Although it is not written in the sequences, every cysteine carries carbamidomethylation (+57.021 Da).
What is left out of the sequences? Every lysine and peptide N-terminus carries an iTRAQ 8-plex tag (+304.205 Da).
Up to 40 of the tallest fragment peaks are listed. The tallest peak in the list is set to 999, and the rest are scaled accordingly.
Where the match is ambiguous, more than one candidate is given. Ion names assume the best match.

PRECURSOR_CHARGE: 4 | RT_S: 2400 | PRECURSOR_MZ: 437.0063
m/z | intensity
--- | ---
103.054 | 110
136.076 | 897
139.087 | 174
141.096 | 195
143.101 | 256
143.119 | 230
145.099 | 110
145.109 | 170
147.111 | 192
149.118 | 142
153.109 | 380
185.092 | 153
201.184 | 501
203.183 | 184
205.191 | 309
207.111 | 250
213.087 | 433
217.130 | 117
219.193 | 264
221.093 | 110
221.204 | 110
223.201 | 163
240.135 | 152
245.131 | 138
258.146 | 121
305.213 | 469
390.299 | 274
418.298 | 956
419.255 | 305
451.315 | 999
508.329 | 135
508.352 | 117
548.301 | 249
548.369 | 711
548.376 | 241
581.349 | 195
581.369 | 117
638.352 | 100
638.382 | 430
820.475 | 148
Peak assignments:
451.32,y1 +K
548.37,y2 +P
418.30,b1 +I
581.37,b2 +Y
638.38,b3 +G
820.48,b5-H2O
390.30,a1
185.09,internal-PD-CO
213.09,internal-PD
221.09,internal-YG
240.14,internal-GIS-H2O
245.13,internal-FP
258.15,internal-GIS
136.08,Imm-Y
305.21,intact tag
Possible sequences:
1. IYGISFPDPK: confident, 99%
Mods: only the fixed ones
Elemental formula: C69[13C]14H129N17[15N]2O21
Precursor mass error: -3.4 ppm
Protein: threonine--tRNA ligase (TARS1, A0ABI7Z6J8)
Taxon: Felis catus
Precursor neutral mass: 1743.996 Da
Order not fixed by the main ion series: I4-D8

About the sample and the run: The sample was obtained from Felis catus. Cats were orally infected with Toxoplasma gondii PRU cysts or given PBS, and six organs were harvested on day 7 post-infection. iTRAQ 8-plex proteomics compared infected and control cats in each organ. Sample details: time: 7 days post-infection. Proteins were subjected to digestion with trypsin. MS/MS acquired on TripleTOF 5600.